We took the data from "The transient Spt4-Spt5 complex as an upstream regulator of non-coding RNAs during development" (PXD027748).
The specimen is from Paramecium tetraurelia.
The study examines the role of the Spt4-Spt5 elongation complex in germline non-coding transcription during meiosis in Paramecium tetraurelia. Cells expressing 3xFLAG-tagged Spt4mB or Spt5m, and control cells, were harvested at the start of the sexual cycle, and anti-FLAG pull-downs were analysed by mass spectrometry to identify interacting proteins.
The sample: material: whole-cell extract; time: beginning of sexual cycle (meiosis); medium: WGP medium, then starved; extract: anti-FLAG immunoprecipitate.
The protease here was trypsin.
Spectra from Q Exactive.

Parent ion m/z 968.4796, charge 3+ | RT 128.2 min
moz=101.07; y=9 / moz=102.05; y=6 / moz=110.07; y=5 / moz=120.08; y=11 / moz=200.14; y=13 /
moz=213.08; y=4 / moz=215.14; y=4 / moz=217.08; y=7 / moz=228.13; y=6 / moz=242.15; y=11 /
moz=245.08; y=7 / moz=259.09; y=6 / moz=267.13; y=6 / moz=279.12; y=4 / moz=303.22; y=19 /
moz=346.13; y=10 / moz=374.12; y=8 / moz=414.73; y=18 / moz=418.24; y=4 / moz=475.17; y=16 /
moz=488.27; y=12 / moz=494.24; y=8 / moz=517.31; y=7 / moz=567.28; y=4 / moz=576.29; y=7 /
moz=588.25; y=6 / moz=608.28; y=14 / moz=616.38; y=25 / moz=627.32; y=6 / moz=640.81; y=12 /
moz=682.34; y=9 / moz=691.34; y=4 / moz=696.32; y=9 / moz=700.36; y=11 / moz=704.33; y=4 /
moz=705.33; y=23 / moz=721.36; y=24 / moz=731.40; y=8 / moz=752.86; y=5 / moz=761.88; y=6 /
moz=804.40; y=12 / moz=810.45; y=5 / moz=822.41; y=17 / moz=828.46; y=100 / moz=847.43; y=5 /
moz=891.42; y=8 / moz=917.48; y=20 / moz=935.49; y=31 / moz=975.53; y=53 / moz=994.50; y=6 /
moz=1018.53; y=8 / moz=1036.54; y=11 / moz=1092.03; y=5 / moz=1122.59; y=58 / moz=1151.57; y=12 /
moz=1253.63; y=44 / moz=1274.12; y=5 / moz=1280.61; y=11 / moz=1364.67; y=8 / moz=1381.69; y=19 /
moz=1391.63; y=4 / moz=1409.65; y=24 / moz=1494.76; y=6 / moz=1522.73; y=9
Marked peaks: 303.22 [y2+ +RK], 418.24 [y3+ +D], 517.31 [y4+ +V], 616.38 [y5+ +V], 731.40 [y6+ +D], 828.46 [y7+ +P], 414.73 [y7++], 975.53 [y8+ +F], 488.27 [y8++], 1122.59 [y9+ +F], 1253.63 [y10+ +M], 627.32 [y10++], 1381.69 [y11+ +Q], 1494.76 [y12+ +L], 1092.03 [y18++], 1274.12 [y21++ +HNI], 228.13 [b2+ +NI], 494.24 [b4+ +EH], 608.28 [b5+ +N], 721.36 [b6+ +I], 822.41 [b7+ +T], 935.49 [b8+ +I], 1036.54 [b9+ +T], 1151.57 [b10+ +D], 576.29 [b10++], 1280.61 [b11+ +E], 640.81 [b11++], 1409.65 [b12+ +E], 705.33 [b12++], 1522.73 [b13+ +L], 761.88 [b13++], 891.42 [b15++ +QM], 810.45 [y7-H2O+], 1364.67 [y11-NH3+], 682.34 [y11-H2O++], 704.33 [b6-NH3+], 804.40 [b7-H2O+], 917.48 [b8-H2O+], 1018.53 [b9-H2O+], 567.28 [b10-H2O++], 696.32 [b12-H2O++], 752.86 [b13-H2O++], 200.14 [a2+], 213.08 [int(PD)], 215.14 [int(IT)], 242.15 [int(LQ)], 245.08 [int(DE)], 259.09 [int(EE)], 279.12 [int(MF)], 346.13 [int(TDE)], 374.12 [int(DEE)], 102.05 [Imm-E], 110.07 [Imm-H], 120.08 [Imm-F]
Ranked matches:
* NIEHNITITDEELQMFFPDVVDRK: 99%
Elemental formula: C128H199N33O42S
Theoretical neutral mass: 2902.4171 Da
Precursor error: -0.0 ppm
Share of listed intensity explained: 91%
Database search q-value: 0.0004
Protein's organism: Paramecium tetraurelia
Neutral mass: 2902.417 Da